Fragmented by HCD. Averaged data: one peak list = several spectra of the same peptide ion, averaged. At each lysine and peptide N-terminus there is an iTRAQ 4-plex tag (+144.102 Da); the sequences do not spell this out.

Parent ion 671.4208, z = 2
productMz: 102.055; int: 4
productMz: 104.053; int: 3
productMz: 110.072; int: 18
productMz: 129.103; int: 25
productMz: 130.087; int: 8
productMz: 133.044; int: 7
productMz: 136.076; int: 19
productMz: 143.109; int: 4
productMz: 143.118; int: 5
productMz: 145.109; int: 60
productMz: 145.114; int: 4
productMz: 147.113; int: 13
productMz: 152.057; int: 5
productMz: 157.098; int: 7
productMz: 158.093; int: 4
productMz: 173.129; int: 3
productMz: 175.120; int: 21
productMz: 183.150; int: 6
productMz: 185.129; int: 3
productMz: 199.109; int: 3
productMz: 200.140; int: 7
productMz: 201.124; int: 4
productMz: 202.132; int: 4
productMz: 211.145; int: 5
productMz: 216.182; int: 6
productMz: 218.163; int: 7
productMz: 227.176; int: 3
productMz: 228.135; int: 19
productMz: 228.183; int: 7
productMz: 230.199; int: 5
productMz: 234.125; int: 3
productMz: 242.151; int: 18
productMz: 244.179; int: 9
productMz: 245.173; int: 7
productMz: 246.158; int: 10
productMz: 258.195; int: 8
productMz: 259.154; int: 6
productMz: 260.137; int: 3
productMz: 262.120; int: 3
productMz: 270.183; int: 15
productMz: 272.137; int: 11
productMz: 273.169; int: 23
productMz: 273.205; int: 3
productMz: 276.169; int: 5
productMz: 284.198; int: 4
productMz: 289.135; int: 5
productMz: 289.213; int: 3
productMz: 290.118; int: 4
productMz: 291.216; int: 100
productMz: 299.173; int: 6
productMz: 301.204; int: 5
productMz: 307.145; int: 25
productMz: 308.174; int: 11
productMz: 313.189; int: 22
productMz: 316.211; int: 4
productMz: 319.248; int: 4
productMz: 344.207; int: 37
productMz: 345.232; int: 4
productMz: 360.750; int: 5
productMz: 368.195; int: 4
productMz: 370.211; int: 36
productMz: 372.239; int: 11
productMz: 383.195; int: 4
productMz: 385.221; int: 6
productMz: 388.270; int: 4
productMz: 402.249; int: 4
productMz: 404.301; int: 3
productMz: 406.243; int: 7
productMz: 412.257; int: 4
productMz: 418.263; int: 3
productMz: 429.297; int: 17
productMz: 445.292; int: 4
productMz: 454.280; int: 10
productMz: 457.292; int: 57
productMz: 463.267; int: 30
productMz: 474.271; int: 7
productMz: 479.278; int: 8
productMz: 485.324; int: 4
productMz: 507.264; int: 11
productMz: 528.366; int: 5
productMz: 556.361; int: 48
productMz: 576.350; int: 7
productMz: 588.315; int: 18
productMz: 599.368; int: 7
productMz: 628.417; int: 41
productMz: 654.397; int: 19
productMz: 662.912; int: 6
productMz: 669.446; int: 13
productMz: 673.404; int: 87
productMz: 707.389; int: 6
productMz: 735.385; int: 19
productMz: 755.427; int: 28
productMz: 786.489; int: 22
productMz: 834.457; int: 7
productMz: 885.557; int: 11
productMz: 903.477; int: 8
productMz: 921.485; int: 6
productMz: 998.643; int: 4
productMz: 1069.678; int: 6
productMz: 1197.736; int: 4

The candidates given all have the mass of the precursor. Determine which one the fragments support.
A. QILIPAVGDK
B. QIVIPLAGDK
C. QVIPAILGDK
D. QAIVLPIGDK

Answer: D
Matching b and y ions: 5 for A, 6 for B, 9 for C and 14 for D.

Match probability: 99%
Annotated peaks:
145.109,cleaved tag
245.173,a1
273.169,b1
273.205,y1-H2O
284.198,internal AIV
291.216,y1
316.211,a2
344.207,b2
383.195,internal PIGD
406.243,y2
429.297,a3
457.292,b3
463.267,y3
528.366,a4
556.361,b4
576.350,y4
662.912,precursor-NH3(2+)
669.446,b5
673.404,y5
786.489,y6
885.557,y7
998.643,y8
1069.678,y9